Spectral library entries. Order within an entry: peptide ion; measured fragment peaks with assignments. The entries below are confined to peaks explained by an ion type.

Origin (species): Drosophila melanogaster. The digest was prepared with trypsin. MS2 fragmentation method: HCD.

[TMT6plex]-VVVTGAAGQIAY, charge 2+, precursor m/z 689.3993
101.071 15 immonium Q
136.076 28 immonium Y
143.082 11 internal-AA
158.092 19 internal-GQ-CO
182.081 8 y1
186.087 32 internal-GQ
230.170 100 tag ion
253.118 16 y2
301.243 17 a1
329.238 39 b1
428.307 73 b2
527.375 63 b3
610.412 11 b4-H2O
628.425 22 b4
685.445 90 b5
728.488 10 a6
756.483 68 b6
827.519 23 b7
884.538 21 b8
Assignment confidence: 0.99

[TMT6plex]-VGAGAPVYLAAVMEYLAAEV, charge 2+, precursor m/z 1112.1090
136.076 100 immonium Y
230.171 15 tag ion
242.150 8 internal-AAV
256.166 8 internal-LAA
272.125 7 internal-AAE
329.240 8 b1
348.193 14 internal-YLA
360.160 5 internal-VME
360.192 11 internal-PVY
424.154 6 internal-MEY
457.298 12 b3
514.321 17 b4
544.315 8 internal-PVYLA
557.362 13 a5
585.357 65 b5
615.351 8 internal-PVYLAA
682.409 6 b6
753.484 10 a7
781.478 83 b7
944.542 93 b8
1057.627 27 b9
1128.662 17 b10
1199.703 35 b11
1298.767 12 b12
Assignment confidence: 0.90

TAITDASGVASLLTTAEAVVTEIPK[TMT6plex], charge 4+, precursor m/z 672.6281
141.066 1 internal-AS-H2O
143.118 2 internal-VA-CO
145.097 15 a2
155.082 1 b2-H2O
159.077 2 internal-AS
171.113 1 internal-VA
173.092 19 b2
173.129 2 internal-SL-CO
183.113 3 internal-SL-H2O
185.092 5 internal-TT-H2O
187.144 2 internal-IT-CO
197.129 2 internal-IT-H2O
201.087 7 internal-AE
201.124 3 internal-SL
203.104 3 internal-TT
213.087 1 internal-TE-H2O
215.139 5 internal-IT
217.082 3 internal-TD
230.171 12 tag ion
231.098 5 internal-TE
237.168 11 y2(2+)
254.150 2 internal-ASL-H2O
256.130 2 internal-TTA-H2O
272.125 6 internal-AEA
272.161 1 internal-ASL
274.140 1 internal-TTA
286.177 6 b3
300.156 1 internal-EAV
302.135 4 internal-TAE
312.156 3 internal-ITD-H2O
315.166 1 internal-ASGV
330.166 2 internal-ITD
371.193 2 internal-AEAV
373.173 3 internal-TAEA
376.277 18 y1
387.224 2 b4
401.204 2 internal-AITD
403.183 2 internal-TTAE
473.330 100 y2
484.241 2 b5-H2O
502.252 2 b5
555.280 4 b6-H2O
573.289 4 b6
586.415 6 y3
642.311 1 b7-H2O
660.321 1 b7
699.333 3 b8-H2O
715.457 2 y4
717.343 5 b8
798.402 2 b9-H2O
816.413 4 b9
816.505 7 y5
887.451 2 b10
915.574 4 y6
956.470 2 b11-H2O
974.482 1 b11
Assignment confidence: 0.99

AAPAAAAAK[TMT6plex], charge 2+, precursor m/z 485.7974
115.087 13 a2
141.102 63 internal-AP-CO
143.082 15 b2
169.097 100 internal-AP
212.140 5 a3
214.119 13 internal-AAA
230.170 32 tag ion
240.134 69 b3
283.176 11 a4
285.155 2 internal-AAAA
311.171 21 b4
354.213 4 a5
376.275 39 y1
382.208 6 b5
447.313 43 y2
518.350 39 y3
589.387 28 y4
660.424 19 y5
731.462 14 y6
Assignment confidence: 0.99